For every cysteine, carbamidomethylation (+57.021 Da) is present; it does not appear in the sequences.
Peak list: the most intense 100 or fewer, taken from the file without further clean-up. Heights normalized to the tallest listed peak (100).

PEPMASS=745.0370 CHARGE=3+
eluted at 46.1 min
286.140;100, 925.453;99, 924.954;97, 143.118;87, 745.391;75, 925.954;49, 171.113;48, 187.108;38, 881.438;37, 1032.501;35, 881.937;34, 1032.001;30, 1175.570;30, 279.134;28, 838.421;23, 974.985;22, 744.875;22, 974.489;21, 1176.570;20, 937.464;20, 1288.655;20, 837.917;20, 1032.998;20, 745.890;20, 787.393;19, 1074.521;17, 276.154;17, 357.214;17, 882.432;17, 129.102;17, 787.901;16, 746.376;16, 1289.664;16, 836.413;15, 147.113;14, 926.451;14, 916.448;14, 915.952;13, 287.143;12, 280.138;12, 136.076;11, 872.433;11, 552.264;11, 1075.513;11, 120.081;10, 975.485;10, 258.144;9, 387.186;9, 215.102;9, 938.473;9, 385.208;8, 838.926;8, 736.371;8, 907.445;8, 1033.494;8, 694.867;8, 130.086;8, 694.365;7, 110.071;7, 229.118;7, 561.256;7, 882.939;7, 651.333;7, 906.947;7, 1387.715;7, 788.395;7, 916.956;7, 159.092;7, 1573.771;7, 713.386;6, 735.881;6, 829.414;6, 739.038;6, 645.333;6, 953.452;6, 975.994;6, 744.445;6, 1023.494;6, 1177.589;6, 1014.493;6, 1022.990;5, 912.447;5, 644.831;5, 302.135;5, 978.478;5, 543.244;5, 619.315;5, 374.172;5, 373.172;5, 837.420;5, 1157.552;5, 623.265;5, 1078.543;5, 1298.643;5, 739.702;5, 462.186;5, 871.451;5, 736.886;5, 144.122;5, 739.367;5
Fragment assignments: 147.113 is y1; 276.154 is y2; 552.264 is y4; 651.333 is y5; 836.413 is y7; 937.464 is y8; 1074.521 is y9; 1175.570 is y10; 1288.655 is y11; 644.831 is y11^2; 1387.715 is y12; 694.365 is y12^2; 1573.771 is y14; 787.393 is y14^2; 837.917 is y15^2; 881.438 is y16^2; 924.954 is y17^2; 974.489 is y18^2; 1032.001 is y19^2; 171.113 is b2; 286.140 is b3; 385.208 is b4; 129.102 is y1-H2O; 130.086 is y1-NH3; 387.186 is y3-H2O; 1157.552 is y10-H2O; 829.414 is y15-NH3^2; 872.433 is y16-H2O^2; 915.952 is y17-H2O^2; 1022.990 is y19-H2O^2; 143.118 is a2; 258.144 is a3; 357.214 is a4; 739.038 is p-H2O^3; 187.108 is int VS; 215.102 is int DV; 229.118 is int LD; 302.135 is int DVS; 110.071 is H immonium; 120.081 is F immonium; 144.122 is a2 isotope; 287.143 is b3 isotope; 645.333 is y11^2 isotope; 694.867 is y12^2 isotope; 739.367 is p-H2O^3 isotope; 739.702 is p-H2O^3 2nd isotope; 787.901 is y14^2 isotope; 788.395 is y14^2 2nd isotope; 837.420 is y7 isotope; 838.421 is y15^2 isotope; 838.926 is y15^2 2nd isotope; 881.937 is y16^2 isotope; 882.432 is y16^2 2nd isotope; 882.939 is y16^2 3rd isotope; 916.448 is y17-H2O^2 isotope; 916.956 is y17-H2O^2 2nd isotope; 925.453 is y17^2 isotope; 925.954 is y17^2 2nd isotope; 926.451 is y17^2 3rd isotope; 938.473 is y8 isotope; 974.985 is y18^2 isotope; 975.485 is y18^2 2nd isotope; 975.994 is y18^2 3rd isotope; 1023.494 is y19-H2O^2 isotope; 1032.501 is y19^2 isotope; 1032.998 is y19^2 2nd isotope; 1033.494 is y19^2 3rd isotope; 1176.570 is y10 isotope; 1289.664 is y11 isotope
Interpretation: GLDVSSTGEVITHTGQVFEEK (prob. 99%)
Molecular formula: C96H153N25O36
Calculated mass: 2232.0910 Da
Mass error: -0.8 ppm
Matched intensity: 80%
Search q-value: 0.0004
Protein match: NADH dehydrogenase [ubiquinone] iron-sulfur protein 6, mitochondrial (NDUFS6, A0A2U9BMI2)
Organism: Scophthalmus maximus
Termini: one end was not made by the enzyme

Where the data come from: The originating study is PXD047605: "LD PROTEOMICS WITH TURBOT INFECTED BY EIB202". Source organism: Scophthalmus maximus. Recorded for this sample: material: liver lipid droplets; time: 48 hours post-injection; treatment: PBS injection (control). Proteolytic enzyme: trypsin. Setup: Q Exactive HF, HCD.